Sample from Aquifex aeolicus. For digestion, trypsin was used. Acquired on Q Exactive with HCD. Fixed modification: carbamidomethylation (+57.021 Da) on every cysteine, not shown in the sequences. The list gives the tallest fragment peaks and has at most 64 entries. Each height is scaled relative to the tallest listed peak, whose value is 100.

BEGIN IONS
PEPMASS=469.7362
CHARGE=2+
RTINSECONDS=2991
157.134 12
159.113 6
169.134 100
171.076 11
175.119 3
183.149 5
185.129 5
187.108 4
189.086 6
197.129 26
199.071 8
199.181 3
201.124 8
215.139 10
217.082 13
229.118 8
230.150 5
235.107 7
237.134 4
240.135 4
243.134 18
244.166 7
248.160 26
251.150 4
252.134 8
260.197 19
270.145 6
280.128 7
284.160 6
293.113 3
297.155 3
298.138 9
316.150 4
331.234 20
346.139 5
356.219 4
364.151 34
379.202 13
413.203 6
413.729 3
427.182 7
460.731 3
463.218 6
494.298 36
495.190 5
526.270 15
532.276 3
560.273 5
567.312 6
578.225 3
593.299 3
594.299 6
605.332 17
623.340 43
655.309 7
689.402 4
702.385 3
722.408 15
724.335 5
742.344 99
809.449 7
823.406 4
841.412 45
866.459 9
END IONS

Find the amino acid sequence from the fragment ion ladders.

At charge 2+, a precursor m/z of 469.7362 gives a neutral mass of 937.458 Da.

y series, C-terminal end first, starting from the mass of water plus a proton (19.018):
y2 248.160: +229.142 = a gap that fits K + T (order open)
y3 379.202: +131.042 = M
y4 526.270: +147.068 = F
y5 655.309: +129.039 = E
y6 742.344: +87.035 = S
y7 841.412: +99.068 = V
Gap between the last y ion and the whole peptide (MH+): 97.05 = P

b ladder as read from the N-terminus, with a proton (1.007) as the base:
b2 197.129: +196.122 = a gap that fits P + V (order open)
b3 284.160: +87.031 = S
b4 413.203: +129.043 = E
b5 560.273: +147.070 = F
Last b ion to MH+ minus water: 360.18 = an unresolved gap

That gives PVSEFM<229.142>; these steps do not settle the rest.

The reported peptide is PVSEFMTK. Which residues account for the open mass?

The gap of 229.142 is TK, calculated 229.143.
Calculated mass 937.458 Da; observed 937.458 Da.

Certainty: very high
Explained peaks: 248.160 -> y2+ +TK | 379.202 -> y3+ +M | 526.270 -> y4+ +F | 655.309 -> y5+ +E | 742.344 -> y6+ +S | 841.412 -> y7+ +V | 197.129 -> b2+ +PV | 284.160 -> b3+ +S | 413.203 -> b4+ +E | 560.273 -> b5+ +F | 230.150 -> y2-H2O+ | 724.335 -> y6-H2O+ | 823.406 -> y7-H2O+ | 169.134 -> a2+ | 532.276 -> a5+ | 460.731 -> precursor-H2O++ | 159.113 -> int(VS-CO) | 187.108 -> int(VS) | 189.086 -> int(SE-CO) | 199.071 -> int(SE-H2O) | 217.082 -> int(SE) | 298.138 -> int(VSE-H2O) | 316.150 -> int(VSE) | 346.139 -> int(SEF-H2O) | 364.151 -> int(SEF) | 463.218 -> int(VSEF) | 495.190 -> int(SEFM)